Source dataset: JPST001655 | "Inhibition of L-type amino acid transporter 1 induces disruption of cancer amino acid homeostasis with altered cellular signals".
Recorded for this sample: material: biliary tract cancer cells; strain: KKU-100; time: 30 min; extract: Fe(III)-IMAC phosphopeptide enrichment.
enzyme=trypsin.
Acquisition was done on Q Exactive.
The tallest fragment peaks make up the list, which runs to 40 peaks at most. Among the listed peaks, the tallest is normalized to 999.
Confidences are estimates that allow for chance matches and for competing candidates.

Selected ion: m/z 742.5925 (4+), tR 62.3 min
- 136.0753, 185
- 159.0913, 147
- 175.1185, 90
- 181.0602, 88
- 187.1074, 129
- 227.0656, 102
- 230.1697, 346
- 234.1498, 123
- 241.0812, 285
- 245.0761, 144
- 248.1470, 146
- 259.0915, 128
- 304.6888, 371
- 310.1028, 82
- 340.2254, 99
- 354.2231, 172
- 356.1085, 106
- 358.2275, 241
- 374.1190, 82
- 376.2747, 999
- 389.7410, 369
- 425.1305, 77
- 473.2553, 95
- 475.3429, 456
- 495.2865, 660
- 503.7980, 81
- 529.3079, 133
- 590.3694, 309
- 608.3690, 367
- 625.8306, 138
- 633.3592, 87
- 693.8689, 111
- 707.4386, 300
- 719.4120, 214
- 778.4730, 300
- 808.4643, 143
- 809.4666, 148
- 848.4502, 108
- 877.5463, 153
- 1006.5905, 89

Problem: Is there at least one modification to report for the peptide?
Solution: Yes - a TMT 6/10/11-plex tag on the N-terminus, phosphorylation on S12 and a TMT 6/10/11-plex tag on K21.

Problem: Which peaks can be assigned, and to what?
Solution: 376.2747: y1 +K(tmt), 475.3429: y2 +V, 590.3694: y3 +D, 719.4120: y4 +E, 848.4502: y5 +E, 358.2275: b1 +(tmt)-Q, 495.2865: b2 +H, 248.1470: b2++, 608.3690: b3 +L, 304.6888: b3++, 707.4386: b4 +V, 354.2231: b4++, 778.4730: b5 +A, 389.7410: b5++, 877.5463: b6 +V, 1006.5905: b7 +E, 503.7980: b7++, 625.8306: b9++ +ED, 227.0656: internal ED-H2O, 241.0812: internal EE-H2O, 245.0761: internal ED, 259.0915: internal EE, 356.1085: internal EED-H2O, 374.1190: internal EED, 230.1697: whole tag

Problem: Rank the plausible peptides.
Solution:
#1 (tmt)-QHLVAVEEDAES(ph)EDEEEEDVK(tmt)	0.99

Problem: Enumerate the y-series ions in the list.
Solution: y1, y2, y3, y4 and y5.